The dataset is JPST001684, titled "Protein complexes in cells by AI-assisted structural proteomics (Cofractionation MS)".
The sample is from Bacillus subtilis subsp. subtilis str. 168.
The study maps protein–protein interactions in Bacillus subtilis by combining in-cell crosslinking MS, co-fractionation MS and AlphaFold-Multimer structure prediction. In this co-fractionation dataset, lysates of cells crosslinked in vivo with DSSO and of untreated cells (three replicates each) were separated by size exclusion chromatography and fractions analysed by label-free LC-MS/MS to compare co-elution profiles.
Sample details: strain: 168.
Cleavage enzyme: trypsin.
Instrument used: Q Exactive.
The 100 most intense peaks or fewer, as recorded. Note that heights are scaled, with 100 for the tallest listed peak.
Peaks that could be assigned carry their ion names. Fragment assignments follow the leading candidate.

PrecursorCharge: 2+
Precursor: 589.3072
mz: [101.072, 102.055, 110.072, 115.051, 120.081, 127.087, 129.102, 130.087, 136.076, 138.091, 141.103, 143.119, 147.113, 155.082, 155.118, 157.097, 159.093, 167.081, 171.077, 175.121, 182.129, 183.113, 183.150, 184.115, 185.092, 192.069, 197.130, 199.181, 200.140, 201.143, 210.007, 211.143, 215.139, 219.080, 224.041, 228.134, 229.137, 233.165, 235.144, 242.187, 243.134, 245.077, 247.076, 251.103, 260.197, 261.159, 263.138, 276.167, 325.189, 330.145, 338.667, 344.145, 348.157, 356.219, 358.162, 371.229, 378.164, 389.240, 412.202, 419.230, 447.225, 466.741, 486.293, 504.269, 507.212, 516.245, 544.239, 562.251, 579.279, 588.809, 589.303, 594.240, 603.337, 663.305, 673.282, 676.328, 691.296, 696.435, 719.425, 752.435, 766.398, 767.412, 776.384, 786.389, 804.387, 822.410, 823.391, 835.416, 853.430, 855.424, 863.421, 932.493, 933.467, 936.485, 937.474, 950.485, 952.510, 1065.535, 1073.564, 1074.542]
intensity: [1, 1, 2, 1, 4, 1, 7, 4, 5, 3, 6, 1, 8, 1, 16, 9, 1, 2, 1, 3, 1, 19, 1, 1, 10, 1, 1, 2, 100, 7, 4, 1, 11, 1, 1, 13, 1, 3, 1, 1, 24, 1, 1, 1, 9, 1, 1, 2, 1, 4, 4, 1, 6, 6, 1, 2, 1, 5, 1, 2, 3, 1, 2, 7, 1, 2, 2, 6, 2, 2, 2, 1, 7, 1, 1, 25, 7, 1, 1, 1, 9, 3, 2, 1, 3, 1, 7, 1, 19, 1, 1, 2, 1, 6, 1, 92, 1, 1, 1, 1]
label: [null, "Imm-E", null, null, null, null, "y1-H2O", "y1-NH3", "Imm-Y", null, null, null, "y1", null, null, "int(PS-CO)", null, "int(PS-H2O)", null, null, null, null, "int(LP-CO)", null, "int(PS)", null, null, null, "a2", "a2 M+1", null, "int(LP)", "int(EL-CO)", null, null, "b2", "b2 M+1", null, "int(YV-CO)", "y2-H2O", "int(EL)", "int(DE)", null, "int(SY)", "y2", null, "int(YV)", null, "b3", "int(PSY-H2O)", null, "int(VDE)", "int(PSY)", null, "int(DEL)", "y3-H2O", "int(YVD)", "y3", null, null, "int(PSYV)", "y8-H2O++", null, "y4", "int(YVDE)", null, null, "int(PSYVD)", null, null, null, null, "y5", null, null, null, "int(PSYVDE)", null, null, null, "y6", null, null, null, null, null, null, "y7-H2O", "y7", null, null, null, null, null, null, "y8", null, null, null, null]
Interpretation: NLPSYVDELK
Confidence in the match: 0.99
Elemental formula: C53H84N12O18
Error: -2.4 ppm
Taxon: Bacillus subtilis
Precursor neutral mass: 1176.600 Da